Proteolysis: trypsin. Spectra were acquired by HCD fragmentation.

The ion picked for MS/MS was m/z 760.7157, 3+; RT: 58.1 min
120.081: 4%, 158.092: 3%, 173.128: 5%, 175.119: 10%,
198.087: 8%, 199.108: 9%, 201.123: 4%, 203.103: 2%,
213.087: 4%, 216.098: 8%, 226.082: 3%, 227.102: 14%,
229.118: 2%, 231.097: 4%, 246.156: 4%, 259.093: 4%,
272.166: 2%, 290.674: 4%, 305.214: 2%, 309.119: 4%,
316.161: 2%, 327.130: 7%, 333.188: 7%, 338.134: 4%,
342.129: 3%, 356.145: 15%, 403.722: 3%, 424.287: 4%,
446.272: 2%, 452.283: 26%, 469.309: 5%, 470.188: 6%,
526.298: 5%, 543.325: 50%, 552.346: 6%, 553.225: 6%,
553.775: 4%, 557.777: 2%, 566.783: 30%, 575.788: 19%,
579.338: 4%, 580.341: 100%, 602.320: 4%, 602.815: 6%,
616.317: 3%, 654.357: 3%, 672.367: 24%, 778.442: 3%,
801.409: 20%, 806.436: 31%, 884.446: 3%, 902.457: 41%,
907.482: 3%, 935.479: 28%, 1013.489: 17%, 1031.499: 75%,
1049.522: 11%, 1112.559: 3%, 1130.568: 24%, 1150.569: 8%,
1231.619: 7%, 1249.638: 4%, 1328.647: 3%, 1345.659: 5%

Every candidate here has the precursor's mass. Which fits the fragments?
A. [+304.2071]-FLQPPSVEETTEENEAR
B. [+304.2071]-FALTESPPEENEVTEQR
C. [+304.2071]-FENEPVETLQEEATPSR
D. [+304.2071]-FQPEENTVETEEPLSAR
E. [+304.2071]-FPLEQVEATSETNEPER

[+304.2071]-FQPEENTVETEEPLSAR, candidate D. Matched b and y ions per candidate: 3 for A, 2 for B, 2 for C, 21 for D and 2 for E.

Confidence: 99%
Peak identities:
120.08: immonium F
158.09: y1-NH3
173.13: int TV-CO
175.12: y1
198.09: int NT-H2O
199.11: int PE-CO
201.12: int TV
203.10: int ET-CO
213.09: int ET-H2O
216.10: int NT
227.10: int PE
229.12: int VE
231.10: int ET
246.16: y2
259.09: int EE
272.17: y5++
305.21: intact tag
316.16: y3-NH3
333.19: y3
338.13: int PEE-H2O
356.15: int PEE
424.29: a1
446.27: y4
452.28: b1
470.19: int PEEN
526.30: y5-NH3
543.33: y5
552.35: a2
580.34: b2
616.32: y11++
654.36: y6-H2O
672.37: y6
778.44: a4
801.41: y7
806.44: b4
884.45: y8-H2O
902.46: y8
907.48: a5
935.48: b5
1013.49: y9-H2O
1031.50: y9
1049.52: b6
1112.56: y10-H2O
1130.57: y10
1150.57: b7
1231.62: y11
1249.64: b8
1345.66: y12